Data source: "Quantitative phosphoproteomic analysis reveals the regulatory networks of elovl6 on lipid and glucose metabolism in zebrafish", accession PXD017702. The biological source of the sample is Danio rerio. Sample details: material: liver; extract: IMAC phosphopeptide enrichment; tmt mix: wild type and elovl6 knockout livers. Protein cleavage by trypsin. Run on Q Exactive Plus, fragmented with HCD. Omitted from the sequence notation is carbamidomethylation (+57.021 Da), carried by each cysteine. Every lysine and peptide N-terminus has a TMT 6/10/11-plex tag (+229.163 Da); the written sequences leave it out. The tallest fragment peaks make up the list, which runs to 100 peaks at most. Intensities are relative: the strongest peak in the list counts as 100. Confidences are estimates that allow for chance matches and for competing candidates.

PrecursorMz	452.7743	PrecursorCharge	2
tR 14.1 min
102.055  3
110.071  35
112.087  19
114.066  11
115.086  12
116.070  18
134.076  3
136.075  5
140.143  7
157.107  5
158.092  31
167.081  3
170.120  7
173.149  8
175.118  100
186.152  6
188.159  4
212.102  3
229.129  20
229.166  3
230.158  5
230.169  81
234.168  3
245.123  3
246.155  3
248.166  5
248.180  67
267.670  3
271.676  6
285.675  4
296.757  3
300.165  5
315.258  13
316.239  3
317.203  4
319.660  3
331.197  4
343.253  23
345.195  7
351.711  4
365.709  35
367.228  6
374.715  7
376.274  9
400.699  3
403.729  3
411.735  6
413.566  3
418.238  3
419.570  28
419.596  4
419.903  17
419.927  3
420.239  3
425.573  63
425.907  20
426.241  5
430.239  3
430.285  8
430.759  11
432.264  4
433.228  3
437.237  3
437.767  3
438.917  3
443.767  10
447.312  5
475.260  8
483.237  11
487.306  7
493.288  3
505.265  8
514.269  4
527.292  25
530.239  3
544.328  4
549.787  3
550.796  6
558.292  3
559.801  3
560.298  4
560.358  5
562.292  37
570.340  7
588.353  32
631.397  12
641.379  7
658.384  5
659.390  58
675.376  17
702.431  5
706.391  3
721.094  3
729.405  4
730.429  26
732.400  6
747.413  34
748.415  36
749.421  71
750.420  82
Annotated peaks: y1 +R (175.12); y2 +A (246.16); y4 +TA (418.24); y5 +G (475.26); y6 +S (562.29); b1 +L (343.25); b2 +S (430.29); b3 +G (487.31); b4 +T (588.35); b5 +A (659.39); b6 +A (730.43); y1-18 (157.11); y1-17 (158.09); y2-17 (229.13); y3-17 (300.17); b4-18 (570.34); b5-18 (641.38); a1 (315.26); a4 (560.36); a5 (631.40); a6 (702.43); prec-18^2 (443.77); Imm-R-17 (112.09); whole tag (230.17)
Plausible peptides: {"LSGTAAR": "99%"}
Modifications: only the fixed ones; Formula: C35[13C]4H70N11[15N]O12; Calculated monoisotopic mass: 903.5341 Da; Precursor mass error: -0.0 ppm; Share of listed intensity explained: 39%; Cleavages seen: 6 of 6; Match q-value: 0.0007; Organism: Danio rerio; Residues whose order the peaks leave open: none